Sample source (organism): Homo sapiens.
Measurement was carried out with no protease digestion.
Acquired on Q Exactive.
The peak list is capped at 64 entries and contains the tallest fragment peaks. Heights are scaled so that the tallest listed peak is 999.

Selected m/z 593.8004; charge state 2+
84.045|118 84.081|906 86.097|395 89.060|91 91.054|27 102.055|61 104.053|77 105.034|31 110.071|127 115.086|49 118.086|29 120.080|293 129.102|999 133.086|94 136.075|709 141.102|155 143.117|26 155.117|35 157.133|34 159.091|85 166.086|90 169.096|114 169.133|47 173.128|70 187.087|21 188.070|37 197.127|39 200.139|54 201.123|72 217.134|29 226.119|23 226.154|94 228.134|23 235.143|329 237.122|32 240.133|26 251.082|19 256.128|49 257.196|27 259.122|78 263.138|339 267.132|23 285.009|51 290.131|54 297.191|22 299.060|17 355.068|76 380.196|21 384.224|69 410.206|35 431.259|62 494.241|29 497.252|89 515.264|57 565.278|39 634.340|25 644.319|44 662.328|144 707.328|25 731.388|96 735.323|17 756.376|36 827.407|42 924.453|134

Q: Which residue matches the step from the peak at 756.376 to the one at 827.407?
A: The difference is 71.031, which corresponds to alanine (A), residue mass 71.037.

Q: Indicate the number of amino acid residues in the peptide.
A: 10 residues long.

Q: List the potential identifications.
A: VYPASKMFPF, 0.99

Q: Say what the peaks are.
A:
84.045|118[n/a] 84.081|906[imm K-NH3] 86.097|395[n/a] 89.060|91[n/a] 91.054|27[n/a] 102.055|61[n/a] 104.053|77[imm M] 105.034|31[n/a] 110.071|127[n/a] 115.086|49[n/a] 118.086|29[n/a] 120.080|293[imm F] 129.102|999[n/a] 133.086|94[n/a] 136.075|709[imm Y] 141.102|155[n/a] 143.117|26[n/a] 155.117|35[n/a] 157.133|34[n/a] 159.091|85[n/a] 166.086|90[y1] 169.096|114[n/a] 169.133|47[n/a] 173.128|70[n/a] 187.087|21[n/a] 188.070|37[n/a] 197.127|39[n/a] 200.139|54[n/a] 201.123|72[n/a] 217.134|29[n/a] 226.119|23[n/a] 226.154|94[n/a] 228.134|23[n/a] 235.143|329[a2] 237.122|32[n/a] 240.133|26[n/a] 251.082|19[n/a] 256.128|49[internal PAS] 257.196|27[n/a] 259.122|78[n/a] 263.138|339[b2] 267.132|23[n/a] 285.009|51[n/a] 290.131|54[n/a] 297.191|22[n/a] 299.060|17[n/a] 355.068|76[n/a] 380.196|21[b7-H2O++] 384.224|69[internal PASK] 410.206|35[y3] 431.259|62[n/a] 494.241|29[internal SKMF] 497.252|89[n/a] 515.264|57[internal PASKM] 565.278|39[n/a] 634.340|25[n/a] 644.319|44[n/a] 662.328|144[internal PASKMF] 707.328|25[n/a] 731.388|96[n/a] 735.323|17[n/a] 756.376|36[y6] 827.407|42[y7] 924.453|134[b8]

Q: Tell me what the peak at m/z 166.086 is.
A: The annotation at m/z 166.086 is y1, which stands for the last residue (F), charge 1+.

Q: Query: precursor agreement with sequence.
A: The calculated m/z is 593.8019, so the error is -2.5 ppm.